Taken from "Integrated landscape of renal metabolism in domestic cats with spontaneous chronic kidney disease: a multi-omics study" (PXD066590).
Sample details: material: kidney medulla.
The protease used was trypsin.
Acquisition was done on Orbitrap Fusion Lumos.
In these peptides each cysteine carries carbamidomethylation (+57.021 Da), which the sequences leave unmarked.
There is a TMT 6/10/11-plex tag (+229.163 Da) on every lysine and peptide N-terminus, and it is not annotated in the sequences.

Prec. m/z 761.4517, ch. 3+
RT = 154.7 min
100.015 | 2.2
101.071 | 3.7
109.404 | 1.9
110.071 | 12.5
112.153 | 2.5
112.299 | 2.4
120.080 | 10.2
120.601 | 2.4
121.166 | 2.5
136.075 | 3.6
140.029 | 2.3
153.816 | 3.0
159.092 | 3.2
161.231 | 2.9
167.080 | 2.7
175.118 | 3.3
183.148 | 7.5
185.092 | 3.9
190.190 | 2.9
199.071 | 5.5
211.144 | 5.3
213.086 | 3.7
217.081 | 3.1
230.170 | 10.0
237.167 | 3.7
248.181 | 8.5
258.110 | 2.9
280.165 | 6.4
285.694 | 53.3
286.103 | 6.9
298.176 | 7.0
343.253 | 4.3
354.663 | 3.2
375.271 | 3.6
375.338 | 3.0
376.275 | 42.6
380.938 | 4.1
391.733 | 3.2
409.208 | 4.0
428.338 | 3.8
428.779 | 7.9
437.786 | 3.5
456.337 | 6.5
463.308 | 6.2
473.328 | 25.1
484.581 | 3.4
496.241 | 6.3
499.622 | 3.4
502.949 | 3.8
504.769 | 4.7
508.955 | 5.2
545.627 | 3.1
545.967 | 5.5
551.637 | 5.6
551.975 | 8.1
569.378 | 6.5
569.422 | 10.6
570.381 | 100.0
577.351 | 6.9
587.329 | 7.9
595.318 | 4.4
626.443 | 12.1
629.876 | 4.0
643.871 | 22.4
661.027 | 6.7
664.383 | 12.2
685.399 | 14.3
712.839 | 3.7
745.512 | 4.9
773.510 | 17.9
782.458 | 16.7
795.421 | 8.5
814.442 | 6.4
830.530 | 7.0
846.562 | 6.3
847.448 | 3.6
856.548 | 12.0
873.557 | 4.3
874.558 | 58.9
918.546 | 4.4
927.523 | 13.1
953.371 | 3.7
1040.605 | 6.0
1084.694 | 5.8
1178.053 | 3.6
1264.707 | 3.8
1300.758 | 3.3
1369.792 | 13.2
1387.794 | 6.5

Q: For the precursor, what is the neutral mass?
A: 2281.333 Da. Working: subtract the proton mass 1.00728 from the m/z, then multiply by 3.

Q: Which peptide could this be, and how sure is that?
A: LLLGFTPLSESIPDPPK 99%

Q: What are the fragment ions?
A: {"y3": 570.381, "b6": 874.558, "y3 2+": 285.694, "y1": 376.275, "y2": 473.328, "b5": 773.510, "y5": 782.458, "b11-H2O": 1369.792, "b4": 626.443, "b6-H2O": 856.548, "b3": 569.422, "F immonium": 120.080, "cleaved tag": 230.170, "internal PL-CO": 183.148, "internal PLS": 298.176, "b2": 456.337, "b11": 1387.794, "internal PLS-H2O": 280.165, "a6": 846.562, "b8": 1084.694, "internal SE-H2O": 199.071, "internal PL": 211.144, "a5": 745.512, "b1": 343.253, "internal PD-CO": 185.092, "a2": 428.338, "y2 2+": 237.167, "internal PD": 213.086, "b10": 1300.758, "y5 2+": 391.733, "internal SE": 217.081}

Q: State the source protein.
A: Fatty acid hydroxylase domain-containing protein (FAXDC2, A0ABI7X008), residues 349 to 365.

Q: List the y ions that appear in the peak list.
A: y1, y2, y3 and y5.

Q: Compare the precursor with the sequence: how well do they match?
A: The calculated m/z is 761.4519, so the error is -0.3 ppm.

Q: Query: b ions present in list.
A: b1, b2, b3, b4, b5, b6, b8, b10 and b11.